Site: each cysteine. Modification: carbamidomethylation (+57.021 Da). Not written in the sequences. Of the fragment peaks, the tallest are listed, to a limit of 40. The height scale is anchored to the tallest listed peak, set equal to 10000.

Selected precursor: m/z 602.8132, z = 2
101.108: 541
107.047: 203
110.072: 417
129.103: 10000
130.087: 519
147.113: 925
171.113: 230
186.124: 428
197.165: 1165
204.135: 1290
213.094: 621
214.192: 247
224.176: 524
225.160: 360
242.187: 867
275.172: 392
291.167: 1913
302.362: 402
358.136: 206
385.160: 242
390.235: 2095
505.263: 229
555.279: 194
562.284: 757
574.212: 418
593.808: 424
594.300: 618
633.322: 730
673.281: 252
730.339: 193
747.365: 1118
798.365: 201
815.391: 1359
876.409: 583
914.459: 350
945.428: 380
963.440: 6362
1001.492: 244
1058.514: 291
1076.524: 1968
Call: KISENAGDVSGK
Probability: 99%
Modifications: none
Molecular formula: C49H85N15O20
Precursor error: +1.9 ppm
From protein: Type IVB secretion system protein DotA (dotA, A0AAN5SZI3)
Species: Legionella pneumophila
Observed mass: 1203.612 Da
Peak identities:
129.103: y1-H2O
963.440: y10
390.235: y4
1076.524: y11
291.167: y3
815.391: b8
204.135: y2
747.365: y8
147.113: y1
242.187: b2
562.284: y6
633.322: y7
594.300: precursor-NH3++
876.409: y9
101.108: a1
224.176: b2-H2O
130.087: y1-NH3
186.124: y2-H2O
593.808: precursor-H2O++
945.428: y10-H2O
225.160: b2-NH3
914.459: b9
1058.514: b11
214.192: a2
1001.492: b10
505.263: y5
358.136: int(NAGD)
798.365: b8-NH3
555.279: b5-NH3
730.339: y8-NH3

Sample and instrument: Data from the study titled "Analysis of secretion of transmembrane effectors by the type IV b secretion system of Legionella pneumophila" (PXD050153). The sample analysed here came from Legionella pneumophila. Protease for the digest: trypsin. The mass spectrometer used was Q Exactive, with HCD as the fragmentation method.